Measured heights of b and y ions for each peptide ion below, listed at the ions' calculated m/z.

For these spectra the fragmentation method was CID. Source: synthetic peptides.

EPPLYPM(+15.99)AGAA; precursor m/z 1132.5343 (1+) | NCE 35
533.2388   100.0 = y6
600.3028   3.0 = b5
696.3021   13.0 = y7
697.3555   1.0 = b6
844.3909   2.0 = b7
906.4390   19.0 = y9
915.4280   6.0 = b8
972.4495   3.0 = b9
1003.4918   4.0 = y10
1043.4867   18.0 = b10

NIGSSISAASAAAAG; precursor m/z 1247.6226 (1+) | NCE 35
518.2569   1.0 = y7
676.3260   3.0 = y9
730.3730   2.0 = b8
801.4101   5.0 = b9
888.4421   3.0 = b10
959.4792   8.0 = b11
1020.4956   3.0 = y13
1030.5164   29.0 = b12
1101.5535   47.0 = b13
1172.5906   100.0 = b14

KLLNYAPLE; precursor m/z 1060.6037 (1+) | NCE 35
358.1973   5.0 = y3
429.2344   2.0 = y4
469.3133   2.0 = b4
632.3766   11.0 = b5
703.4138   100.0 = b6
800.4665   5.0 = b7
819.4247   2.0 = y7
913.5505   40.0 = b8
932.5088   2.0 = y8

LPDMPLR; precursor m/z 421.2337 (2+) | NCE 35
175.1190   1.0 = y1
211.1441   5.0 = b2
326.1711   3.0 = b3
364.6916   100.0 = y6^2+
385.2558   17.0 = y3
457.2115   3.0 = b4
516.2963   5.0 = y4
631.3232   24.0 = y5
728.3760   10.0 = y6

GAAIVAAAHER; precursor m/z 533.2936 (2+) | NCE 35
175.1190   14.0 = y1
200.1030   18.0 = b3
292.1510   7.0 = y5^2+
304.1616   10.0 = y2
313.1870   25.0 = b4
327.6695   5.0 = y6^2+
377.2037   19.0 = y7^2+
381.7165   3.0 = b9^2+
412.2554   38.0 = b5
433.7458   28.0 = y8^2+
441.2205   29.0 = y3
446.2378   2.0 = b10^2+
469.2643   34.0 = y9^2+
483.2926   15.0 = b6
504.7829   5.0 = y10^2+
512.2576   45.0 = y4
554.3297   9.0 = b7
583.2947   55.0 = y5
625.3668   7.0 = b8
654.3318   100.0 = y6
753.4002   85.0 = y7
762.4257   9.0 = b9
866.4843   6.0 = y8
891.4683   7.0 = b10
937.5214   3.0 = y9

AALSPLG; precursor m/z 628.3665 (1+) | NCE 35
189.1234   1.0 = y2
286.1761   100.0 = y3
343.1976   8.0 = b4
373.2082   26.0 = y4
440.2504   8.0 = b5
486.2922   9.0 = y5
553.3344   39.0 = b6
557.3293   2.0 = y6

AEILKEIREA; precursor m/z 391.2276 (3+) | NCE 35
201.0870   13.0 = b2
314.1711   2.0 = b3
373.2138   4.0 = y6^2+
375.1987   1.0 = y3
429.7558   13.0 = y7^2+
486.2979   100.0 = y8^2+
488.2827   2.0 = y4
541.8138   2.0 = b9^2+
550.8192   7.0 = y9^2+
617.3253   1.0 = y5

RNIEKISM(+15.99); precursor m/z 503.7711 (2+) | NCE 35
166.0532   15.6 = y1
253.0853   46.9 = y2
366.1693   9.4 = y3
368.6991   37.5 = y6^2+
377.7321   34.4 = b6^2+
384.2354   9.4 = b3
421.2481   31.2 = b7^2+
494.2643   43.8 = y4
513.2780   28.1 = b4
623.3069   6.2 = y5
641.3729   68.8 = b5
736.3909   28.1 = y6
754.4570   100.0 = b6
841.4890   25.0 = b7
850.4339   6.2 = y7

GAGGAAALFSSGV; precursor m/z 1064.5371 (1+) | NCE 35
349.1718   2.0 = y4
385.1830   4.0 = b6
456.2201   17.0 = b7
496.2402   12.0 = y5
569.3042   56.0 = b8
609.3243   30.0 = y6
680.3614   21.0 = y7
716.3726   86.0 = b9
751.3985   14.0 = y8
803.4046   74.0 = b10
822.4356   4.0 = y9
879.4570   10.0 = y10
890.4366   85.0 = b11
936.4785   32.0 = y11
947.4581   100.0 = b12
1007.5156   4.0 = y12

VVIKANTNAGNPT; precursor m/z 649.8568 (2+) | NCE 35
199.1441   3.0 = b2
217.1183   33.0 = y2
312.2282   3.0 = b3
313.2052   1.0 = b6^2+
331.1612   2.0 = y3
388.1827   4.0 = y4
440.3231   6.0 = b4
456.2691   2.0 = b9^2+
459.2198   7.0 = y5
484.7798   2.0 = b10^2+
494.2463   2.0 = y10^2+
511.3603   5.0 = b5
541.8013   13.0 = b11^2+
550.7884   12.0 = y11^2+
573.2627   9.0 = y6
590.3276   27.0 = b12^2+
600.3226   7.0 = y12^2+
625.4032   12.0 = b6
674.3104   7.0 = y7
726.4509   8.0 = b7
788.3533   5.0 = y8
840.4938   10.0 = b8
859.3904   8.0 = y9
911.5309   13.0 = b9
968.5524   7.0 = b10
987.4854   4.0 = y10
1082.5953   100.0 = b11
1100.5695   4.0 = y11

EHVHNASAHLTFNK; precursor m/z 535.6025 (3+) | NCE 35
267.1088   9.1 = b2
366.1772   13.6 = b3
380.2110   22.7 = y6^2+
415.7296   4.5 = y7^2+
459.2456   4.5 = y8^2+
492.2257   40.9 = b9^2+
494.7642   9.1 = y9^2+
509.2718   27.3 = y4
548.7678   4.5 = b10^2+
551.7856   27.3 = y10^2+
599.2916   9.1 = b11^2+
620.3151   100.0 = y11^2+
622.3559   31.8 = y5
669.8493   81.8 = y12^2+
729.8473   27.3 = b13^2+
759.4148   9.1 = y6
830.4519   4.5 = y7

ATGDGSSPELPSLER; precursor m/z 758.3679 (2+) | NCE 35
304.1616   2.0 = y2
345.1405   4.0 = b4
402.1619   2.0 = b5
417.2456   1.0 = y3
470.7585   9.0 = y8^2+
489.1940   4.0 = b6
504.2776   4.0 = y4
514.2745   2.0 = y9^2+
557.7906   28.0 = y10^2+
576.2260   13.0 = b7
601.3304   93.0 = y5
643.8148   1.0 = y12^2+
672.3255   12.0 = y13^2+
714.4145   14.0 = y6
722.8494   2.0 = y14^2+
802.3214   5.0 = b9
843.4570   2.0 = y7
915.4054   28.0 = b10
940.5098   100.0 = y8
1027.5419   29.0 = y9
1114.5739   5.0 = y10
1171.5953   10.0 = y11
1212.5742   2.0 = b13
1341.6168   2.0 = b14
1343.6438   1.0 = y13